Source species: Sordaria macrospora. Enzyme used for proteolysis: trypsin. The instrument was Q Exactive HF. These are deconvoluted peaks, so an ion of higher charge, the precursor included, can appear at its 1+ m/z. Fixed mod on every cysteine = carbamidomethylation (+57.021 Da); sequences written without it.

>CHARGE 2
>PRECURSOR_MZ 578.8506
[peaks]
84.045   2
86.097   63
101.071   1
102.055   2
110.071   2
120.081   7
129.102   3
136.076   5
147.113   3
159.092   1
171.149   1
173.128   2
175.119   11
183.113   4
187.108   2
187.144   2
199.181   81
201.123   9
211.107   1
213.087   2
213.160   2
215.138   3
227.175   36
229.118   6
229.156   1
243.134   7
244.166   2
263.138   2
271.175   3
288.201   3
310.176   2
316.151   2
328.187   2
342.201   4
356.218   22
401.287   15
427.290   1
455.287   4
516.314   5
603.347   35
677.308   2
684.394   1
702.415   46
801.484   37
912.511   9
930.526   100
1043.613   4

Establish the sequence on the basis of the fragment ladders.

With m/z 578.8506 and charge 2+, the precursor has a neutral mass of 1155.687 Da.

y-ion series, C-terminus onward, starting at 19.018 (water plus a proton):
y1 175.119: +156.101 = R
y2 288.201: +113.082 = L/I
y3 401.287: +113.086 = L/I
y4 516.314: +115.027 = D
y5 603.347: +87.033 = S
y6 702.415: +99.068 = V
y7 801.484: +99.069 = V
y8 930.526: +129.042 = E
y9 1043.613: +113.087 = L/I
From the final y ion to the full peptide (MH+): 113.08 = L/I

b series (read from the N-terminus; start 1.007, a proton):
b2 227.175: +226.168 = perhaps L/I + L/I
b3 356.218: +129.043 = E
b4 455.287: +99.069 = V

Spectrum assigned to LIEVVSDLLR (calc. 1155.686 Da). Telling L from I takes more than these masses.

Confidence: 99%
Peak identities:
* 175.119 = y1+
* 288.201 = y2+
* 401.287 = y3+
* 516.314 = y4+
* 603.347 = y5+
* 702.415 = y6+
* 801.484 = y7+
* 930.526 = y8+
* 1043.613 = y9+
* 227.175 = b2+
* 356.218 = b3+
* 455.287 = b4+
* 271.175 = y2-NH3+
* 912.511 = y8-H2O+
* 199.181 = a2+
* 427.290 = a4+
* 187.108 = int(VS)
* 201.123 = int(EV-CO)
* 211.107 = int(EV-H2O)
* 215.138 = int(IE-CO)
* 229.118 = int(EV)
* 243.134 = int(IE)
* 310.176 = int(EVV-H2O)
* 316.151 = int(SDL)
* 328.187 = int(EVV)
* 342.201 = int(IEV)
* 84.045 = Imm-E-H2O
* 86.097 = Imm-L/I
* 102.055 = Imm-E